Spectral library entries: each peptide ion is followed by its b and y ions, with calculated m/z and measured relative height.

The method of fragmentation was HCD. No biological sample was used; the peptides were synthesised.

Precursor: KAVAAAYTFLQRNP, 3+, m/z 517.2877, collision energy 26
116.071 [0.72] y1
200.139 [0.06] b2
257.640 [0.06] y4²⁺
314.182 [0.13] y5²⁺
386.215 [0.37] y3
387.716 [0.09] y6²⁺
388.719 [0.18] b8²⁺
441.282 [0.10] b5
512.319 [0.40] b6
514.273 [1.00] y4
627.357 [0.73] y5
660.875 [0.09] b12²⁺
675.382 [0.46] b7
717.896 [0.33] b13²⁺
774.426 [0.45] y6
776.430 [0.42] b8
875.473 [0.18] y7
923.499 [0.27] b9

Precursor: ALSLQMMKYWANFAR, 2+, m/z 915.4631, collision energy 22
175.119 [0.22] y1
185.128 [0.08] b2
246.156 [0.09] y2
272.160 [0.17] b3
385.245 [0.05] b4
393.224 [0.11] y3
507.267 [0.21] y4
513.303 [0.16] b5
578.305 [0.33] y5
644.344 [0.25] b6
723.344 [0.17] y11²⁺
764.384 [0.53] y6
775.384 [0.25] b7
779.887 [0.19] y12²⁺
823.403 [0.71] y13²⁺
879.945 [0.06] y14²⁺
903.479 [0.22] b8
927.447 [1.00] y7
1055.542 [0.45] y8
1066.542 [0.33] b9
1186.583 [0.44] y9
1252.622 [0.13] b10
1317.623 [0.39] y10
1445.682 [0.21] y11
1655.807 [0.06] b14

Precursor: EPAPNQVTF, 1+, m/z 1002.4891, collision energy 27
227.103 [0.01] b2
267.134 [0.03] y2
298.140 [0.03] b3
395.193 [0.03] b4
494.261 [0.06] y4
509.235 [0.08] b5
637.294 [0.16] b6
705.357 [1.00] y6
736.362 [0.47] b7
776.394 [0.15] y7
837.410 [0.11] b8
873.446 [0.06] y8

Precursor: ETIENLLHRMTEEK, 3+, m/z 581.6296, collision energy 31
147.113 [0.12] y1
203.103 [0.08] y3²⁺
231.098 [0.09] b2
276.155 [0.15] y2
397.197 [0.07] y6²⁺
405.198 [0.01] y3
465.727 [0.22] y7²⁺
506.246 [0.02] y4
522.269 [0.21] y8²⁺
578.811 [0.19] y9²⁺
587.267 [0.03] b5
619.322 [0.04] b10²⁺
635.832 [0.51] y10²⁺
637.286 [0.03] y5
669.845 [0.03] b11²⁺
700.351 [1.00] b6
734.367 [0.04] b12²⁺
756.896 [0.50] y12²⁺
793.387 [0.03] y6
798.888 [0.06] b13²⁺
807.419 [0.12] y13²⁺
930.446 [0.08] y7
1043.530 [0.04] y8

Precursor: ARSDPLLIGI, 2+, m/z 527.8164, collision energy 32
132.102 [0.10] y1
189.123 [0.24] y2
264.132 [0.02] b5²⁺
302.207 [0.08] y3
320.674 [0.04] b6²⁺
377.216 [0.07] b7²⁺
430.204 [0.27] b4
527.257 [0.08] b5
640.341 [0.49] b6
753.425 [1.00] b7
866.509 [0.18] b8
923.531 [0.11] b9

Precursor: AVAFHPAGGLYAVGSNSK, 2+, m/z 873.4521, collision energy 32
147.113 [0.15] y1
171.113 [0.16] b2
234.145 [0.14] y2
242.150 [0.34] b3
348.188 [0.07] y3
389.218 [0.08] b4
435.220 [0.06] y4
492.241 [0.31] y5
526.277 [0.49] b5
542.782 [0.04] b11²⁺
591.310 [0.17] y6
610.817 [0.11] y13²⁺
662.347 [0.14] y7
679.347 [0.13] y14²⁺
752.881 [0.04] y15²⁺
788.399 [0.09] y16²⁺
825.410 [0.07] y8
921.494 [0.10] b10
1052.537 [0.07] y11
1084.557 [0.10] b11
1123.574 [0.13] y12
1155.595 [0.15] b12
1220.627 [1.00] y13
1254.663 [0.08] b13
1357.686 [0.10] y14